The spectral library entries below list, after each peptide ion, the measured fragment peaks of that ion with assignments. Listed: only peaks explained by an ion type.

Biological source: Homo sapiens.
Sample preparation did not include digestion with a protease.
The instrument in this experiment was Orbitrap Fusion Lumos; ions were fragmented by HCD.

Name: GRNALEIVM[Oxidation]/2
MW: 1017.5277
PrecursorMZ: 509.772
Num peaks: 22
166.053 938 y1
185.165 39 int IV-CO
201.123 106 y2-CH4SO
213.159 24 int IV
215.139 29 int LE-CO
243.134 38 int LE
265.122 438 y2
321.172 30 b6++
377.714 42 b7++
378.205 29 y3
399.209 21 b4
477.772 102 precursor-CH4SO++
484.297 33 a5
512.294 104 b5
613.342 74 a6
624.310 24 b6-NH3
641.337 999 b6
726.426 211 a7
754.421 933 b7
825.494 444 a8
835.479 18 b8-H2O
853.489 689 b8
Estimated confidence: 0.99

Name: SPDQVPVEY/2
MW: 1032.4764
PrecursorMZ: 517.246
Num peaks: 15
136.076 470 Imm-Y
182.081 999 y1
293.113 687 y2-H2O
326.170 203 int PVE
341.145 215 int PDQ
428.177 426 b4
440.213 136 int PDQV
499.251 265 a5
507.246 144 y4
509.236 113 b5-H2O
510.217 136 b5-NH3
527.246 977 b5
624.299 202 b6
723.367 284 b7
852.406 143 b8
Estimated confidence: 0.98